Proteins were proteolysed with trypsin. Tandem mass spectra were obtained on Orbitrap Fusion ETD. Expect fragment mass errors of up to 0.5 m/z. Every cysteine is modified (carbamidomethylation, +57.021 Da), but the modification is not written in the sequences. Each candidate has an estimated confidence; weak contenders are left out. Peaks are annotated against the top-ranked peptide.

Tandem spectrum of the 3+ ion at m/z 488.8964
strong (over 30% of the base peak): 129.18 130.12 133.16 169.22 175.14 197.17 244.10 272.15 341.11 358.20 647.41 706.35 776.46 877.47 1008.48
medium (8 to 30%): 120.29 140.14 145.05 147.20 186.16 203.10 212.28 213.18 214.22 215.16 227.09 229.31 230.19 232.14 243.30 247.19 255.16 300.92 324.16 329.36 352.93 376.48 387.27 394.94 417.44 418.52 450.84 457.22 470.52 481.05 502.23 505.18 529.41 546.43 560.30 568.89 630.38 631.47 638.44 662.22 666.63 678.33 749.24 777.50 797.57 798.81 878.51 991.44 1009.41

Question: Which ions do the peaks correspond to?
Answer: 129.18 y1-H2O+, 147.20 y1+, 186.16 a2+, 197.17 b2-NH3+, 214.22 b2+, 417.44 y3+, 457.22 b4+, 546.43 y4+, 568.89 y9++, 630.38 y5-NH3+, 647.41 y5+, 776.46 y6+, 777.50 y6+ isotope, 877.47 y7+, 878.51 y7+ isotope, 1008.48 y8+, 1009.41 y8+ isotope

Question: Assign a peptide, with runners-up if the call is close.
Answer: VNDQMTETERNK (firm)

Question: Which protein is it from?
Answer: Dipeptidyl-peptidase (NU08_3140, A0A444VWJ3, Flavobacterium anhuiense), residues 138 to 149.